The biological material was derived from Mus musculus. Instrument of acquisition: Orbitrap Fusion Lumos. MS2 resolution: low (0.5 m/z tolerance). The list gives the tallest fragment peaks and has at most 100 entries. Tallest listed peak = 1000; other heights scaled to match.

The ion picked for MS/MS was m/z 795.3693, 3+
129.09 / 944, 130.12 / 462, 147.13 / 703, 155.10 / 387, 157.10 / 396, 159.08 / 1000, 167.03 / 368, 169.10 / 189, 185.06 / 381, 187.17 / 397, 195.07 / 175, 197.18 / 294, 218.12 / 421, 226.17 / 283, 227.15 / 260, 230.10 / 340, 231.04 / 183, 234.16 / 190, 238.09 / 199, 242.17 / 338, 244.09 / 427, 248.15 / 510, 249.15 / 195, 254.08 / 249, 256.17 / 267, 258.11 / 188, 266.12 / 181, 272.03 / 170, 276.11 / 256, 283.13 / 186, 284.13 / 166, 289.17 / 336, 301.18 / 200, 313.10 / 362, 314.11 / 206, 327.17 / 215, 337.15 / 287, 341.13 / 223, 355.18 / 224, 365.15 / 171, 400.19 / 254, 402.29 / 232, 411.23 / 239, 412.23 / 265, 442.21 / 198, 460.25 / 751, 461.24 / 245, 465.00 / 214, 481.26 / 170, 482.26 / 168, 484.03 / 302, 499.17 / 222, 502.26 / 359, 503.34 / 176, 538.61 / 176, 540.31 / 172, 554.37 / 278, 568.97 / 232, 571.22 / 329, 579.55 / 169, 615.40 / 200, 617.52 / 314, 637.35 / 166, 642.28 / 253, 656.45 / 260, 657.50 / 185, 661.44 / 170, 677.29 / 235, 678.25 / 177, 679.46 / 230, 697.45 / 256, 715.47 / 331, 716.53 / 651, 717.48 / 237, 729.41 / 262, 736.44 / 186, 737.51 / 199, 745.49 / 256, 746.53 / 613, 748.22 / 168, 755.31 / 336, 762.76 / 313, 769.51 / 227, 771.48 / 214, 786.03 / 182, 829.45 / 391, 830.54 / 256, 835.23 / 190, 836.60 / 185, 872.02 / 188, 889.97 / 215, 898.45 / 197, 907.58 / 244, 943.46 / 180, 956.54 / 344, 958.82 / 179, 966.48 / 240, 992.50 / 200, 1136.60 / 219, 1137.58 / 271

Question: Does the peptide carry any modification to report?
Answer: Yes - phosphorylation on S3.

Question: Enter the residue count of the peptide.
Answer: Length: 24 residues.

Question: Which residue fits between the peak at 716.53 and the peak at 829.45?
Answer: The gap amounts to 112.92; the matching residue is leucine or isoleucine (L/I) at residue mass 113.08.

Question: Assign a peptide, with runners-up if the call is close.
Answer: KDS(+79.97)GVASTEDSSSSHITAAALAAK
Estimated confidence: 0.90

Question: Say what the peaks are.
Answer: y(1)-H2O 129.09, y(1) 147.13, b(3)-H3PO4++ 157.10, y(2) 218.12, b(2) 244.09, y(3) 289.17, b(3)-H3PO4 313.10, y(4) 402.29, b(6)-H3PO4 540.31, y(12)++ 571.22, y(7) 615.40, b(13)-H3PO4++ 617.52, y(15)++ 715.47, y(8) 716.53, y(8) M+1 717.48, b(15)-H3PO4++ 729.41, parent-H3PO4+++ 762.76, b(16)-H3PO4++ 786.03, y(9) 829.45, b(17)-H3PO4++ 836.60, b(18)-H3PO4++ 872.02, b(19)-H3PO4++ 907.58, b(19)++ 956.54, y(10) 966.48

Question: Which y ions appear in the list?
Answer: y1, y2, y3, y4, y7, y8, y9, y10, y12 and y15.

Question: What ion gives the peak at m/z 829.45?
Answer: The ion at m/z 829.45 is y(9), corresponding to the last 9 residues (ITAAALAAK), charge 1+.

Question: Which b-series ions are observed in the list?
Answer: b2 and b19.

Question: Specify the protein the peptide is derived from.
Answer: Gephyrin (Gphn, Q8BUV3), residues 220 to 243.